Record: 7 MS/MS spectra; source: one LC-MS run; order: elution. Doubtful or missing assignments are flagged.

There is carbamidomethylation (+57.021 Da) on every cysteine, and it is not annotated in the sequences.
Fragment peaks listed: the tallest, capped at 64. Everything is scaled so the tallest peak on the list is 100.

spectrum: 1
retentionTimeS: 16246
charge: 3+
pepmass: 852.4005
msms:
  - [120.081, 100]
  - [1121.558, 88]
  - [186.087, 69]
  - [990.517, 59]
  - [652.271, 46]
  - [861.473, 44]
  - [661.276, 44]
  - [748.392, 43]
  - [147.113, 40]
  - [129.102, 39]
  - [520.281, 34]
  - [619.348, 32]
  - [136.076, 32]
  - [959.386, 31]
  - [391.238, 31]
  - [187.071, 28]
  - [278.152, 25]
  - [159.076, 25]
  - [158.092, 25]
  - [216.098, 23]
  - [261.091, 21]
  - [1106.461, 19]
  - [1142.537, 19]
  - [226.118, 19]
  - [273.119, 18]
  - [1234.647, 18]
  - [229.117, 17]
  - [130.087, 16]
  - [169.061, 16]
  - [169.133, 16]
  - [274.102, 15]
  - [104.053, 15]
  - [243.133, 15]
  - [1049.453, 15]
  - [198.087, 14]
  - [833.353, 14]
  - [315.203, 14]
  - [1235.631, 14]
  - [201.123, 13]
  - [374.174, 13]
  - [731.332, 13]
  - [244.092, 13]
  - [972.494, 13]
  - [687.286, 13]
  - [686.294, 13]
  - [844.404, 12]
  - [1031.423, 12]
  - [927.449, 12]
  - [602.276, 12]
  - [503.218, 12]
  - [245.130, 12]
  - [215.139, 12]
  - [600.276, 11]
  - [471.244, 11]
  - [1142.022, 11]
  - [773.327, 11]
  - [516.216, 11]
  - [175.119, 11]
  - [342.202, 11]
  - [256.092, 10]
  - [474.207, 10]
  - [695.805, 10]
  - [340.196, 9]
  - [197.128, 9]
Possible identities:
1. NASPN[+0.9840]KDCAFNTLMELEVELMK (moderate)
2. N[+0.9840]ASPNKDCAFNTLMELEVELMK (very weak)
Organism: Homo sapiens
Fragment ions for the first candidate:
120.081: imm F
1121.558: y9
186.087: b2
990.517: y8
652.271: b12-H2O 2+
861.473: y7
661.276: b12 2+
748.392: y6
147.113: y1
129.102: y1-H2O
520.281: y4
619.348: y5
959.386: b9
391.238: y3
278.152: y2
159.076: internal-AS
158.092: a2
216.098: internal-NT
261.091: internal-ME
1106.461: b10
273.119: b3
1234.647: y10
229.117: internal-EV
130.087: y1-NH3
169.061: b2-NH3
104.053: imm M
243.133: internal-EL
198.087: internal-NT-H2O
201.123: internal-EV-CO
374.174: internal-LME
972.494: y8-H2O
503.218: internal-MELE
245.130: internal-LM
215.139: internal-TL
471.244: internal-ELEV
342.202: internal-LEV
256.092: b3-NH3
197.128: internal-TL-H2O

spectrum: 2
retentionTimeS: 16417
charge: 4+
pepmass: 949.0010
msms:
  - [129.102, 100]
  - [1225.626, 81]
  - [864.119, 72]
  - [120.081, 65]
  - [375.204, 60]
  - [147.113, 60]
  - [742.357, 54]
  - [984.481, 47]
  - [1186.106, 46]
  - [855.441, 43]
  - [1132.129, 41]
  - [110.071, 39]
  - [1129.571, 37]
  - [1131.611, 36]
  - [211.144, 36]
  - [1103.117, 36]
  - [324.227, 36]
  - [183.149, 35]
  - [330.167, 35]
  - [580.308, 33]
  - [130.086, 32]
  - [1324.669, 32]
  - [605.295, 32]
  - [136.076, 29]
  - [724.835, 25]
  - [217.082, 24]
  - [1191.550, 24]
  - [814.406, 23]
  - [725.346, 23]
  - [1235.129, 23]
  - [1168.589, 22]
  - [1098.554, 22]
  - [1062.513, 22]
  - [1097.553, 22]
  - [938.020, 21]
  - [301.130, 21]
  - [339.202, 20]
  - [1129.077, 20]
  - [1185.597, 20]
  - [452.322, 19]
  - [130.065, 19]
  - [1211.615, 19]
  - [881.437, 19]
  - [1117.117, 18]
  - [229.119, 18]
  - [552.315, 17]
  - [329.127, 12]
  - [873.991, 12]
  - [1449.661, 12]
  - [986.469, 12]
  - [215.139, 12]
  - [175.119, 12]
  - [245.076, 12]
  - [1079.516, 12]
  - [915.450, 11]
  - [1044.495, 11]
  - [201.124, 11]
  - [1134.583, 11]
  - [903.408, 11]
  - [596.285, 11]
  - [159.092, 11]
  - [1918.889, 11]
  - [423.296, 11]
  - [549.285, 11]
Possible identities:
1. SEILHYATFEQEIDELKPIIVVGALELHTEPMK (very strong)
Chemical formula: C173H274N40O53S
Share of listed intensity explained: 77%
Organism: Homo sapiens
Fragment ions:
129.102: y1-H2O
1225.626: y11
120.081: imm F
375.204: y3
147.113: y1
742.357: y6
984.481: y8
1186.106: b20 2+ iso1
855.441: y7
110.071: imm H
1129.571: b19 2+ iso1
211.144: internal-PI
324.227: internal-PII
183.149: internal-PI-CO
330.167: b3
580.308: b5
130.086: y1-NH3
1324.669: y12
605.295: y5
136.076: imm Y
724.835: b12 2+
217.082: b2
1191.550: b10
814.406: b7
1235.129: b21 2+
1168.589: y10
1098.554: y9 iso1
1062.513: b9
1097.553: y9
301.130: internal-HY
1129.077: b19 2+
1185.597: b20 2+
452.322: internal-LKPI
229.119: internal-ID
552.315: a5
873.991: y16 2+
245.076: internal-DE
915.450: b8
1044.495: b9-H2O
201.124: internal-ID-CO
903.408: b15 2+
596.285: b10 2+
1918.889: b16
423.296: internal-PIIV
549.285: y9 2+

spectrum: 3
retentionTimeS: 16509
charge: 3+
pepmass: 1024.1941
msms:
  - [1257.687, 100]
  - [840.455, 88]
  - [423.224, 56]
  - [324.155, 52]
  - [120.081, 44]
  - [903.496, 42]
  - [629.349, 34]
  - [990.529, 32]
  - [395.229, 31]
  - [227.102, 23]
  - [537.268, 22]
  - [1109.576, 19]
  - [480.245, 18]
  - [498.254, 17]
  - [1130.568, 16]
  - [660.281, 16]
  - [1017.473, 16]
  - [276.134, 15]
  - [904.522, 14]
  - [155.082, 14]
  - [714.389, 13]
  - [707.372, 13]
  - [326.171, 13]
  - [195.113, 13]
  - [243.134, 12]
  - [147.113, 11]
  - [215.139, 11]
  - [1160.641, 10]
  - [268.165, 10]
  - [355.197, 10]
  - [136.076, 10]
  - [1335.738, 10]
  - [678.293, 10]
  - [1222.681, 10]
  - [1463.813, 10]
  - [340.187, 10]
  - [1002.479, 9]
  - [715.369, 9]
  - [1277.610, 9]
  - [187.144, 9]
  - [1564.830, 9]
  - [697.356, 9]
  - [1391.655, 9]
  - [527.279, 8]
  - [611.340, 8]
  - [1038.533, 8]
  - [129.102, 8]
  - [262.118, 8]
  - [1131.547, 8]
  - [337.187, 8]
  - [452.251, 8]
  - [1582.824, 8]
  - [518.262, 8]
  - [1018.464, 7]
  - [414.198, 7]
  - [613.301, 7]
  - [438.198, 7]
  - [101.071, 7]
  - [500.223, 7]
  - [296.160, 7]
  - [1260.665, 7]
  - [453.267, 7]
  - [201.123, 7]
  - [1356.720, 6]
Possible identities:
1. ELFQCPELLFNPPEVPGLSPVGLSTMAK (very strong)
Chemical formula: C140H220N32O41S2
Share of listed intensity explained: 76%
Organism: Homo sapiens
Fragment ions:
1257.687: y13
840.455: y17 2+
423.224: internal-PPEV
324.155: internal-PPE
120.081: imm F
903.496: y9
629.349: y13 2+
990.529: y10
227.102: internal-PE
537.268: y5
480.245: internal-PEVPG
1130.568: b9
660.281: b5-H2O
1017.473: b8
276.134: internal-FQ
155.082: internal-PG
707.372: y7
326.171: internal-PEV
195.113: internal-PP
243.134: b2
147.113: y1
215.139: a2
1160.641: y12
268.165: internal-PGL
355.197: internal-PGLS
678.293: b5
340.187: internal-PEL
1277.610: b10
1564.830: y16-H2O
1391.655: b11
129.102: y1-H2O
262.118: internal-FN
452.251: y9 2+
1582.824: y16
518.262: b4
438.198: internal-NPPE
101.071: imm Q
453.267: internal-PELL
201.123: y2-NH3

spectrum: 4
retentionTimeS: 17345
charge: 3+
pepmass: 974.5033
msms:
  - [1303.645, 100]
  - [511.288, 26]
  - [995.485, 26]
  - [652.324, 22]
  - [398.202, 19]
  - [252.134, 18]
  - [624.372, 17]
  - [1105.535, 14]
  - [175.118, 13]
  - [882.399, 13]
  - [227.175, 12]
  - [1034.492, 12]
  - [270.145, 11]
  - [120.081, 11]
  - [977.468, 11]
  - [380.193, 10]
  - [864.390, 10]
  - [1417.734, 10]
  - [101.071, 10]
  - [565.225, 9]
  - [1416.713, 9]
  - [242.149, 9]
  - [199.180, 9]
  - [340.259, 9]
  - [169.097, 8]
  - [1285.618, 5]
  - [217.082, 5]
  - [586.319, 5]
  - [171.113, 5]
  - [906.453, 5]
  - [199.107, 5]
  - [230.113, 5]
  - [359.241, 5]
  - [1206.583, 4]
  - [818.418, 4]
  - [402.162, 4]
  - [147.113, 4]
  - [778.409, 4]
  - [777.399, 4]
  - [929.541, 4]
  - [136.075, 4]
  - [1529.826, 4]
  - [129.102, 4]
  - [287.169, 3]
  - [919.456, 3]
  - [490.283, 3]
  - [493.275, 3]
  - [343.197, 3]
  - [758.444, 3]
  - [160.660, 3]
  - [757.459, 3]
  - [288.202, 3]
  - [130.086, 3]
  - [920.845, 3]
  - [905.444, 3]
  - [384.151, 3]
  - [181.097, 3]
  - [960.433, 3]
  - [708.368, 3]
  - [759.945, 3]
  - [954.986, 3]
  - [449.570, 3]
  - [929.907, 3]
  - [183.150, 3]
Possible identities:
1. DTGQYGFLLPATQIIPTAQETWMALR (very strong)
Chemical formula: C133H205N33O39S
Share of listed intensity explained: 83%
Organism: Homo sapiens
Fragment ions:
1303.645: y11
511.288: internal-PATQI
995.485: b9
652.324: y11 2+
398.202: internal-PATQ
252.134: internal-PAT-H2O
624.372: internal-PATQII
1105.535: y9
175.118: y1
882.399: b8
227.175: internal-LL
1034.492: y8
270.145: internal-PAT
120.081: imm F
977.468: b9-H2O
864.390: b8-H2O
101.071: imm Q
565.225: b5
1416.713: y12
242.149: internal-QI
199.180: internal-LL-CO
169.097: internal-PA
1285.618: y11-H2O
217.082: b2
171.113: internal-PT-CO
906.453: y7
199.107: internal-PT
230.113: internal-TQ
359.241: y3
1206.583: y10
402.162: b4
777.399: y6
136.075: imm Y
1529.826: y13
490.283: y4
343.197: internal-TQI
288.202: y2
384.151: b4-H2O
181.097: internal-PT-H2O
954.986: y17-H2O 2+

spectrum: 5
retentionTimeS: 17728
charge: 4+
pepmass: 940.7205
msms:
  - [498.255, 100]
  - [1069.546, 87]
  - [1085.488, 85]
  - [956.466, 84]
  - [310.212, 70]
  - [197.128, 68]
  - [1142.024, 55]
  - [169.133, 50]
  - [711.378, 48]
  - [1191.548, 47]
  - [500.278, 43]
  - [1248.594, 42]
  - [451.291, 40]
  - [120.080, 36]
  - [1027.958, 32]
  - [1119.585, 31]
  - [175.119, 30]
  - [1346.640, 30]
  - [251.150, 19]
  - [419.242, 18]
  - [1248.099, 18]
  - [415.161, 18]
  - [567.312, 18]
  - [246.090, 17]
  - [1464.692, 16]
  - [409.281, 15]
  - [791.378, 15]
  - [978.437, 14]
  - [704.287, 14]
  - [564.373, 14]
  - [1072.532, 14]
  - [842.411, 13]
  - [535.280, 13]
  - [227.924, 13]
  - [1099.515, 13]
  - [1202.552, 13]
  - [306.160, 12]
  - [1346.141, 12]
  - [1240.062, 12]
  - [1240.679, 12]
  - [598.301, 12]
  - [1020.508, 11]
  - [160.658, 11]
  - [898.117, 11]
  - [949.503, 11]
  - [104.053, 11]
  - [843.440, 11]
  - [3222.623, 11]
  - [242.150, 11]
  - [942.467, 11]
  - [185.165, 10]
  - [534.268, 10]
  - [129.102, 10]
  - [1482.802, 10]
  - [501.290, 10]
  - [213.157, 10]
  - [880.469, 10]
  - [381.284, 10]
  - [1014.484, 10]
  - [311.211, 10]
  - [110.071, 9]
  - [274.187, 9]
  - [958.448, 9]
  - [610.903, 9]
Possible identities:
1. LHFEALMNIPVLVLDVNDDFSEEVTKQEDLMR (very strong)
Chemical formula: C166H263N41O54S2
Share of listed intensity explained: 68%
Organism: Homo sapiens
Fragment ions:
1069.546: b9
1085.488: y18 2+
956.466: b8
310.212: internal-IPV
197.128: internal-PV
1142.024: y19 2+
169.133: internal-PV-CO
711.378: b6
1191.548: y20 2+
1248.594: y21 2+ iso1
120.080: imm F
1027.958: y17 2+
1119.585: y9
175.119: y1
1346.640: y23 2+ iso1
251.150: b2
419.242: y3
1248.099: y21 2+
246.090: internal-MN
1464.692: y12
409.281: internal-PVLV
791.378: y6
978.437: y16 2+
842.411: b7
535.280: b9 2+
306.160: y2
1346.141: y23 2+
598.301: b5
1020.508: y8
104.053: imm M
185.165: internal-VL-CO
534.268: y4
213.157: internal-VL
110.071: imm H

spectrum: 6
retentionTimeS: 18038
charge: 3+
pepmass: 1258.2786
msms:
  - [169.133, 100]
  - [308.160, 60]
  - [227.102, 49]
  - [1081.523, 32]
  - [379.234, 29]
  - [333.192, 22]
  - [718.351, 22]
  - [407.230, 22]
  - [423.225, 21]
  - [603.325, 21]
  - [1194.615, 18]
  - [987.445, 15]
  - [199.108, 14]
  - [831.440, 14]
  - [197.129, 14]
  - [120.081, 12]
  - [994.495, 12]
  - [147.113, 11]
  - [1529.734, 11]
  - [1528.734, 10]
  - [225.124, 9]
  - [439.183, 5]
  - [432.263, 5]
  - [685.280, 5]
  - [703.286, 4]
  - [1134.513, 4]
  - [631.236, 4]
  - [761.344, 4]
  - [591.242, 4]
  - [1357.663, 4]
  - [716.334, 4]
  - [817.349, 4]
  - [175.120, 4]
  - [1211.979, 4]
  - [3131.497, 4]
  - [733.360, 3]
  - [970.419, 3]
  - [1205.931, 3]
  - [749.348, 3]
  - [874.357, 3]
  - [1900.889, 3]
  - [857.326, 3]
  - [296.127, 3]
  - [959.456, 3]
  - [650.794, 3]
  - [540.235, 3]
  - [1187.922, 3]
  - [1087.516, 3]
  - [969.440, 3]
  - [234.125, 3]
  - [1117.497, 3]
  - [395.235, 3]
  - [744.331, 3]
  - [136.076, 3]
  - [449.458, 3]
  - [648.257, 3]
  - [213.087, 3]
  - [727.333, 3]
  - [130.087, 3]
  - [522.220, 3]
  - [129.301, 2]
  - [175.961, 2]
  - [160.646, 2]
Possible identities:
1. [-17.0265]-QVPVPEPDTYNGIFTTLNFQGNYISYLDGNVWK (strong)
Chemical formula: C176H250N40O53
Share of listed intensity explained: 80%
Organism: Homo sapiens
Fragment ions:
169.133: internal-VP-CO
308.160: b3
227.102: internal-PE
1081.523: y9
379.234: a4
333.192: y2
718.351: y6
407.230: b4
423.225: internal-PVPE
603.325: y5
1194.615: y10
199.108: internal-PE-CO
831.440: y7
197.129: internal-VP
120.081: imm F
994.495: y8
147.113: y1
1529.734: y13 iso1
1528.734: y13
439.183: internal-PEPD
432.263: y3
591.242: internal-PDTYN
1357.663: y11
1900.889: y16-NH3
959.456: y16 2+
136.076: imm Y
648.257: internal-PDTYNG
213.087: internal-PD
130.087: y1-NH3

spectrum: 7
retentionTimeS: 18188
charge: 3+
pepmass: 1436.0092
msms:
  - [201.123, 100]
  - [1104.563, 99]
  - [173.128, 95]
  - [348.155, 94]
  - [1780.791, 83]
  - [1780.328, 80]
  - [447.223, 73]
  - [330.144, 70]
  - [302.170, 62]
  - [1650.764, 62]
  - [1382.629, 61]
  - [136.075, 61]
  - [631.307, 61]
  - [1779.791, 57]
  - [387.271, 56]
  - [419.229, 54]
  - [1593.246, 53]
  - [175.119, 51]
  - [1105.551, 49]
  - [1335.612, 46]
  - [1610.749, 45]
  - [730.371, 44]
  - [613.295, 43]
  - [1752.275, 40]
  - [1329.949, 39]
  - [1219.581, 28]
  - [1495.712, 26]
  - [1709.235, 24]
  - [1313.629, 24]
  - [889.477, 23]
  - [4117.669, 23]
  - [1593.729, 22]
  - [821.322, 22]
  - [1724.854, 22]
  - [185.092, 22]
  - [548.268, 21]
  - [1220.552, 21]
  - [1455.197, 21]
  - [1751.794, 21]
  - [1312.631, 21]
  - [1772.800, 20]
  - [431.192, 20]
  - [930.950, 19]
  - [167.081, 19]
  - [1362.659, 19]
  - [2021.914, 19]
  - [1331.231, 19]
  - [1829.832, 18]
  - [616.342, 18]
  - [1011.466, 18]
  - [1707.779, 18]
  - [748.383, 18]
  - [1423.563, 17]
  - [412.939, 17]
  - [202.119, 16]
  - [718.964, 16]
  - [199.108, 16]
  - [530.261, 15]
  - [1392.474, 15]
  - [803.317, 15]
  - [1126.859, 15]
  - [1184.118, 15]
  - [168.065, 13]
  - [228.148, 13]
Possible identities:
1. SLTPSYVGSNDFEN[+0.9840]AVLDYVICHLDLYDSQSSVNDVIR (strong)
Chemical formula: C188H285N47O67S
Share of listed intensity explained: 63%
Organism: Homo sapiens
Fragment ions:
201.123: b2
1104.563: y10
173.128: a2
348.155: internal-PSY
447.223: internal-PSYV
330.144: internal-PSY-H2O
302.170: b3
1650.764: y28 2+
1382.629: y12
136.075: imm Y
631.307: b6-H2O
1779.791: y31 2+
387.271: y3
1593.246: y27 2+
175.119: y1
1335.612: y35 3+
1610.749: y14
730.371: b7-H2O
1219.581: y11
1495.712: y13
889.477: y8
1593.729: y14-NH3
185.092: internal-PS
1455.197: y25 2+
1312.631: y22 2+
930.950: y16 2+
167.081: internal-PS-H2O
616.342: y5
1707.779: y29 2+
748.383: b7
199.108: internal-TP

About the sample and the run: Sample organism: Homo sapiens. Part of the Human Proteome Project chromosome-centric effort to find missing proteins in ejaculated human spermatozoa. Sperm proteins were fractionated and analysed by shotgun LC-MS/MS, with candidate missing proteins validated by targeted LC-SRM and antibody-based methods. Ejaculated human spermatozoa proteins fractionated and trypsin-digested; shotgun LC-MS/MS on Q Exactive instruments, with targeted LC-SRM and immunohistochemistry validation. Conditions of this sample: material: ejaculated spermatozoa. Cleaved with trypsin. The data were collected using HCD fragmentation.